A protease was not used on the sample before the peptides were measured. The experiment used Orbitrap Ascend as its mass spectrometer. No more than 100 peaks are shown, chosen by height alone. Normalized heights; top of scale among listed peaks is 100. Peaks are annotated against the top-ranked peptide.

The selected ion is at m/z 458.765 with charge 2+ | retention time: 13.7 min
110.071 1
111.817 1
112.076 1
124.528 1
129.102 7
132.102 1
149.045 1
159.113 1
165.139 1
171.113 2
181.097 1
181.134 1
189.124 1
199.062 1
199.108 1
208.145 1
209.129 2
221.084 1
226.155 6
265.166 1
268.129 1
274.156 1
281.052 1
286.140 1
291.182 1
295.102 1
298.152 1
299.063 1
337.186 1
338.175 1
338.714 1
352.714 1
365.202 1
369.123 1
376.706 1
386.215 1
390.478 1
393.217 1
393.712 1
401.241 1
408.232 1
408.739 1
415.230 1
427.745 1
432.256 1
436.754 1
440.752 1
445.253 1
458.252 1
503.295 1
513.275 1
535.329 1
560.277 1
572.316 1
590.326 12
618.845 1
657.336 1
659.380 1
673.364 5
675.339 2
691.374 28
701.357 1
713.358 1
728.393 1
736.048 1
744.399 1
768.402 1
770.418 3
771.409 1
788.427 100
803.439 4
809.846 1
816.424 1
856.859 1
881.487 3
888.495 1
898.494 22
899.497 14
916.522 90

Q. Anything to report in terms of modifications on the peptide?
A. No, none to report.

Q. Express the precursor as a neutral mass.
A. Mass (neutral) 915.515 Da, computed as (m/z − 1.00728) × 2.

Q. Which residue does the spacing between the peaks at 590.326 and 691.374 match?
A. The residue matching the gap of 101.048 is threonine (T), residue mass 101.048.

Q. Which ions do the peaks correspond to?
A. y_1 (132.102); y_2 (189.124); y_4 (432.256); y_5 (503.295); y_6 (590.326); y_7 (691.374); y_8 (788.427); b_2 (226.155); b_8 2+ (393.217); y_2-H2O (171.113); y_4-NH3 (415.230); y_6-H2O (572.316); y_7-H2O (673.364); y_7-H2O 2+ (337.186); y_8-H2O (770.418); b_2-H2O (208.145); b_2-NH3 (209.129); b_4-NH3 2+ (199.108); b_8-NH3 (768.402); p (916.522); internal-PTS-H2O (268.129); internal-PTS (286.140); internal-PTSAR (513.275)

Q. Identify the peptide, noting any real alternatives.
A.
#1 KPTSARSGL [99%]

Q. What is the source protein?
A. Zinc finger protein 638 (ZNF638, Q14966), residues 1441 to 1449.

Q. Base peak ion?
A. Identity of m/z 788.427: y_8 - the last 8 residues (PTSARSGL), charge 1+.